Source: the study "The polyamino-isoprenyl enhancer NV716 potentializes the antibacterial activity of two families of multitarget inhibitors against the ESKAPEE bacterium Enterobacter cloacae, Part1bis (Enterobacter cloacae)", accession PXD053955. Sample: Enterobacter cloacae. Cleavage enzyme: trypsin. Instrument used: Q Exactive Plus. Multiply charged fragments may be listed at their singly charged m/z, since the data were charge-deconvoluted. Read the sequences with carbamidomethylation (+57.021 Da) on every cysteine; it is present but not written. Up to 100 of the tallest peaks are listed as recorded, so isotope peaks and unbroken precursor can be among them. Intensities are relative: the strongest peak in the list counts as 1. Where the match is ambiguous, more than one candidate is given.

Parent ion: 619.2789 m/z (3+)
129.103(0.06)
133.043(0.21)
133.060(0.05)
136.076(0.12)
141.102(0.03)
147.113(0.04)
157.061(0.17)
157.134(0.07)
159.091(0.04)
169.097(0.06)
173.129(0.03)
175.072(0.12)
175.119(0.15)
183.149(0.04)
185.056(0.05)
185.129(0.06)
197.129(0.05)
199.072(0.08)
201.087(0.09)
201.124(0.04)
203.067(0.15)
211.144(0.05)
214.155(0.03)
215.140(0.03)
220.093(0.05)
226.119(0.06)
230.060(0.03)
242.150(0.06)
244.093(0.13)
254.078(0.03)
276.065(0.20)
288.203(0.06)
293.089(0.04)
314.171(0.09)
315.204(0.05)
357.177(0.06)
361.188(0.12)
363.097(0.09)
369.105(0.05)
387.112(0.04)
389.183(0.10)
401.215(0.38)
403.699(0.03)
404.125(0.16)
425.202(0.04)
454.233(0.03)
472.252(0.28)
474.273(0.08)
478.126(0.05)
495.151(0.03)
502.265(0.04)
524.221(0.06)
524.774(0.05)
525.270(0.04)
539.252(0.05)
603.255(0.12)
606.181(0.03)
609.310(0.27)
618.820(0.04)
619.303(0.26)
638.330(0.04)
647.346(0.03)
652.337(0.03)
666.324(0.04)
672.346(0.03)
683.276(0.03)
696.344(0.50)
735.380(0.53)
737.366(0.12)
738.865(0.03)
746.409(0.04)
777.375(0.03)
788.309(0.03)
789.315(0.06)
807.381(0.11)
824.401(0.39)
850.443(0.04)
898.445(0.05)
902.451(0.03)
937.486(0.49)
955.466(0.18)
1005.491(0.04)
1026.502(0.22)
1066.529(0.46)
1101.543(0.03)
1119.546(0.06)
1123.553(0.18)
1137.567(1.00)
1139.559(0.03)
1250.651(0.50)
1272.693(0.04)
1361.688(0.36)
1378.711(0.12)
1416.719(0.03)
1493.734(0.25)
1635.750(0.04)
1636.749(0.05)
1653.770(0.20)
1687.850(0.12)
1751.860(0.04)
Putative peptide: SDCDQLAELQSHAPER
Confidence: 99%
Molecular formula: C74H118N24O30S; Calculated monoisotopic mass: 1854.8166 Da; Precursor error: -1.0 ppm; Bond coverage: 13 of 15; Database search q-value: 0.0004; Stretches of unproven order: S1-D2, P14-E15
Assigned peaks: 133.04 (C(cam) immonium), 141.10 (internal AP-CO), 157.13 (internal LA-CO), 169.10 (internal AP), 175.07 (a2+), 175.12 (y1+), 185.06 (b2-H2O+), 185.13 (internal LA), 201.09 (internal AE), 203.07 (b2+), 214.16 (internal QL-CO), 242.15 (internal QL), 244.09 (internal DQ), 276.07 (internal DC), 314.17 (internal LAE), 357.18 (internal DQL), 363.10 (b3+), 401.22 (y3+), 403.70 (y7-H2O++), 404.13 (internal CDQ), 472.25 (y4+), 478.13 (b4+), 606.18 (b5+), 609.31 (y5+), 696.34 (y6+), 738.87 (y13-NH3++), 807.38 (y7-NH3+), 824.40 (y7+), 937.49 (y8+), 1066.53 (y9+), 1119.55 (y10-H2O+), 1137.57 (y10+), 1250.65 (y11+), 1361.69 (y12-NH3+), 1378.71 (y12+), 1493.73 (y13+), 1635.75 (y14-H2O+), 1636.75 (y14-NH3+), 1653.77 (y14+)